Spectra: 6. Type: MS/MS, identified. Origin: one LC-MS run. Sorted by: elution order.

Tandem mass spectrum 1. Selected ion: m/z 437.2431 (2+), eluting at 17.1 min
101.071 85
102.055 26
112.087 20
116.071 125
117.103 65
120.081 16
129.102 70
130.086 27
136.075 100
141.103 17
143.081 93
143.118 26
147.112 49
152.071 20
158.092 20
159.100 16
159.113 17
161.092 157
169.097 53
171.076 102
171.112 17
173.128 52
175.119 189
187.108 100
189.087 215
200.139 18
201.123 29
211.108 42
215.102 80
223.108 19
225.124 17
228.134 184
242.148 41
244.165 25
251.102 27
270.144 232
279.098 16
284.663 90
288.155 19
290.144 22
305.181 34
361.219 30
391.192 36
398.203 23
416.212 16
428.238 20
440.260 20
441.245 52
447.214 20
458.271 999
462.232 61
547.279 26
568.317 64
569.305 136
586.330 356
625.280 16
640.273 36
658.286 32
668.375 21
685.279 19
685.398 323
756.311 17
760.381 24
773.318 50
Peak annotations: {"imm Q": 101.071, "imm R-NH3": 112.087, "y1-NH3+": 158.092, "int(SV-CO)": 159.113, "a2+": 161.092, "int(SV-H2O)": 169.097, "b2-H2O+": 171.076, "int(TV-CO)": 173.128, "y1+": 175.119, "int(SV)": 187.108, "b2+": 189.087, "int(VQ-CO)": 200.139, "int(TV)": 201.123, "int(VQ)": 228.134, "b3-H2O+": 270.144, "y5-H2O++": 284.663, "b3+": 288.155, "y3+": 361.219, "b4-H2O+": 398.203, "b4+": 416.212, "precursor-H2O++": 428.238, "y4-H2O+": 440.260, "y4-NH3+": 441.245, "y4+": 458.271, "y5-H2O+": 568.317, "y5-NH3+": 569.305, "y5+": 586.330, "y6-NH3+": 668.375, "y6+": 685.398}
Likeliest peptide: STVQPSVR
Chance of being right: 99%
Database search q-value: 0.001

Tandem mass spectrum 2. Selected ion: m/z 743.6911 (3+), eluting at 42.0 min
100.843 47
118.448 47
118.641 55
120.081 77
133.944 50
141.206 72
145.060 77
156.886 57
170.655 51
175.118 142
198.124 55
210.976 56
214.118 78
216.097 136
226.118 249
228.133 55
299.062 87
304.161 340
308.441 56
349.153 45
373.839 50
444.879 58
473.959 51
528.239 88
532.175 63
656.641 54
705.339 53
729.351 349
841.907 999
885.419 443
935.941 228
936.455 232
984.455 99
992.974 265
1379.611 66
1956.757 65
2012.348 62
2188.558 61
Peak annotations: {"b2+": 145.060, "y1+": 175.118, "int(VN)": 214.118, "int(NT)": 216.097, "b3-H2O+": 226.118, "int(LN)": 228.133, "y2+": 304.161, "b6-H2O+": 528.239, "y12++": 729.351, "y14++": 841.907, "y15++": 885.419, "y16++": 935.941, "y17-NH3++": 984.455, "y17++": 992.974}
Likeliest peptide: GSVNTSPQPVLNTNDERDER via the M+1 peak
Chance of being right: 90%
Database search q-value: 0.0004; From protein: tRNA pseudouridine(55) synthase (AXG93_2396s1510, A0A176VD04)

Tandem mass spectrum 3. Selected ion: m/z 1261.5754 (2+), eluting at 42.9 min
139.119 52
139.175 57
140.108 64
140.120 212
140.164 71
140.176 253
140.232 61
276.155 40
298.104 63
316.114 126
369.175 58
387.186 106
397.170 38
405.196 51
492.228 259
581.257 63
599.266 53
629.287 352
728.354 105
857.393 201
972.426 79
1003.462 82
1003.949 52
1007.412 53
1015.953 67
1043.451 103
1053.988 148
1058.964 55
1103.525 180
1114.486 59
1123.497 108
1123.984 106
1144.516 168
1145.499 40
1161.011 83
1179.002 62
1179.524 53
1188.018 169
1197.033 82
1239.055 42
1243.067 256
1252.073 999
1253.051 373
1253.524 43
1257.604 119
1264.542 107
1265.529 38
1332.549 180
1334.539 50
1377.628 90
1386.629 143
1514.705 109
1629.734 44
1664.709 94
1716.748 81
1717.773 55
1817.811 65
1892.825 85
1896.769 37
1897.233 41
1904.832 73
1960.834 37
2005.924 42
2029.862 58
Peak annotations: {"y2+": 276.155, "b3-H2O+": 298.104, "b3+": 316.114, "y3-H2O+": 387.186, "b4-H2O+": 397.170, "y3+": 405.196, "y4+": 492.228, "b6-H2O+": 599.266, "y5+": 629.287, "y6+": 728.354, "y7+": 857.393, "y8+": 972.426, "y18++": 1003.462, "b10+": 1007.412, "y9+": 1043.451, "y19++": 1053.988, "b20++": 1058.964, "y20++": 1103.525, "b21-H2O++": 1114.486, "b21++": 1123.497, "y10+": 1144.516, "b22-H2O++": 1179.002, "b22-NH3++": 1179.524, "b22++": 1188.018, "precursor-H2O++": 1252.073, "y11+": 1257.604, "b12+": 1264.542, "b13+": 1377.628, "y12+": 1386.629, "y13+": 1514.705, "y14+": 1629.734, "y16+": 1817.811, "b18+": 1892.825, "y18+": 2005.924}
Likeliest peptide: EADVTTSTSDKELTADEVHSEEK via the M+1 peak
Chance of being right: 99%
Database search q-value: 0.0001; From protein: Uncharacterized protein (MARPO_0081s0068, A0A2R6WKH0)

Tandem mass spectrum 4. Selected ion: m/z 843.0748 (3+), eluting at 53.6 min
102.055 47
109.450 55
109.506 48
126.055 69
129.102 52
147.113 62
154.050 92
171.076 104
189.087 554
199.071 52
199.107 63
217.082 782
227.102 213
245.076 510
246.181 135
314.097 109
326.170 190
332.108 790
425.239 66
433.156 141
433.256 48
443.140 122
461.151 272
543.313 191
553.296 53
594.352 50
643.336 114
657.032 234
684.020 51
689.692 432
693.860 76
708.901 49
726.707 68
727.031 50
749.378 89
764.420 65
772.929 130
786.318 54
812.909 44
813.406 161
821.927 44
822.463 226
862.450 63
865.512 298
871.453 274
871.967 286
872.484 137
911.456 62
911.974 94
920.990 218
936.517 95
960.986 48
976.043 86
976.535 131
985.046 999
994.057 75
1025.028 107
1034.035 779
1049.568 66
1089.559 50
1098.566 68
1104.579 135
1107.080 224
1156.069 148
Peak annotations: {"imm E": 102.055, "y1-H2O+": 129.102, "y1+": 147.113, "a2+": 189.087, "b2-H2O+": 199.071, "int(TP)": 199.107, "b2+": 217.082, "int(EP)": 227.102, "int(ED)": 245.076, "y2+": 246.181, "b3-H2O+": 314.097, "int(PEV)": 326.170, "b3+": 332.108, "int(PEVV)": 425.239, "a4+": 433.156, "y8++": 433.256, "b4-H2O+": 443.140, "b4+": 461.151, "y5+": 543.313, "int(PEVVQ)": 553.296, "y11-H3PO4++": 594.352, "y11++": 643.336, "y12++": 693.860, "y13-H3PO4++": 708.901, "y13-NH3++": 749.378, "y14-H3PO4++": 772.929, "b7+": 786.318, "y14-H2O++": 812.909, "y14-NH3++": 813.406, "y15-H3PO4++": 822.463, "y15-H2O++": 862.450, "y8+": 865.512, "y15++": 871.453, "y16-H2O++": 911.974, "y16++": 920.990, "y17-H3PO4++": 936.517, "y18-H3PO4++": 985.046, "y18-H2O++": 1025.028, "y18++": 1034.035, "y19-H3PO4++": 1049.568, "y19-H2O++": 1089.559, "y20-H3PO4++": 1107.080, "y20++": 1156.069}
Likeliest peptide: SEDEPEVVQQTPRS[Phospho]PPKPAEVK
Chance of being right: 98%
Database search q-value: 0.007; From protein: STI1 domain-containing protein (AXG93_2953s1090, A0A176WLB3)

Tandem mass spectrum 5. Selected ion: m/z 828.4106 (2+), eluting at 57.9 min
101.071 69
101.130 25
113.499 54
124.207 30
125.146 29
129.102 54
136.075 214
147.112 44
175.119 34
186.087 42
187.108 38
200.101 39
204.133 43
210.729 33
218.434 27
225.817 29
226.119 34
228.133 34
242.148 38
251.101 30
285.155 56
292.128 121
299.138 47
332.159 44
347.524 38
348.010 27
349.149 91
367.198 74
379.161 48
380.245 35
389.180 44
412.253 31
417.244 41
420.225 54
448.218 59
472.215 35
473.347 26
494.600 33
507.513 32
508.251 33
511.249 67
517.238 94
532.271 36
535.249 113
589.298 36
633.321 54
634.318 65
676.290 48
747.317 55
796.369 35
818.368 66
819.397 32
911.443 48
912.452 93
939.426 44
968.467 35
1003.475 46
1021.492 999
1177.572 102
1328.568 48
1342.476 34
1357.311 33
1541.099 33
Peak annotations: {"imm Q": 101.071, "y1-H2O+": 129.102, "imm Y": 136.075, "y1+": 147.112, "int(QG)": 186.087, "b2+": 187.108, "int(AAG)": 200.101, "y2+": 204.133, "int(PGA)": 226.119, "int(SY)": 251.101, "int(QGV)": 285.155, "int(YQ)": 292.128, "b3-H2O+": 332.159, "int(YQG)": 349.149, "int(SYQ)": 379.161, "int(PGAY)": 389.180, "y5+": 417.244, "int(YQGV)": 448.218, "y11++": 511.249, "b5-H2O+": 517.238, "b5+": 535.249, "y13++": 589.298, "y7+": 633.321, "b6+": 634.318, "precursor-NH3++": 819.397, "y11-H2O+": 1003.475, "y11+": 1021.492, "y13+": 1177.572}
Likeliest peptide: VSYQGVPGAYSEAAAGK via the M+1 peak
Chance of being right: 99%
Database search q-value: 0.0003

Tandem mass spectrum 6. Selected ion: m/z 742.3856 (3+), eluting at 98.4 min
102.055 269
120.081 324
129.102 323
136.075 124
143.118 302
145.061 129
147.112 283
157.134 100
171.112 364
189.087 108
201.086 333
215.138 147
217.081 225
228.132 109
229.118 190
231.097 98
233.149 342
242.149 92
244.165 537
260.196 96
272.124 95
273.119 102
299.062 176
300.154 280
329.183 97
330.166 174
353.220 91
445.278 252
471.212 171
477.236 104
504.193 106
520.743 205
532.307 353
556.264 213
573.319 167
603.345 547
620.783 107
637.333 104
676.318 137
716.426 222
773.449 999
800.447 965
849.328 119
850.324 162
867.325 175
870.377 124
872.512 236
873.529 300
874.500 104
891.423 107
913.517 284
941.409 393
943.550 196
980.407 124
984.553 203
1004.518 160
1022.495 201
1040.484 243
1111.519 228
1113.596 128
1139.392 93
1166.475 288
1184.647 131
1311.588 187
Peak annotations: {"imm E": 102.055, "y1-H2O+": 129.102, "a2+": 143.118, "y1+": 147.112, "b2+": 171.112, "int(GAV)": 228.132, "int(AVA)": 242.149, "y2+": 244.165, "int(AEA)": 272.124, "b3+": 300.154, "int(ESI)": 330.166, "y5+": 573.319, "y8+": 800.447, "b9+": 870.377, "y9+": 913.517, "b10+": 941.409, "y10+": 984.553, "b11+": 1040.484, "b12+": 1111.519, "y11+": 1113.596, "y12+": 1184.647, "b14+": 1311.588}
Likeliest peptide: VAESGPAEEAVAEAIGAVESIPK via the M+1 peak
Chance of being right: 99%
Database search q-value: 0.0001

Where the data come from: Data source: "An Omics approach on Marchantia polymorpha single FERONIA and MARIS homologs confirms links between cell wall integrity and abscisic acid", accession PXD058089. Material from Marchantia polymorpha was analysed. The sample: run type: fraction series; material: thallus with rhizoids; pooled conditions: Tak-1, Tak-2, Mpfer-1, Mpmri-1; extract: strong cation exchange fractionation; fraction: SCX fraction 5. The protease used was trypsin. The instrument was Q Exactive Plus, and the fragmentation method was HCD.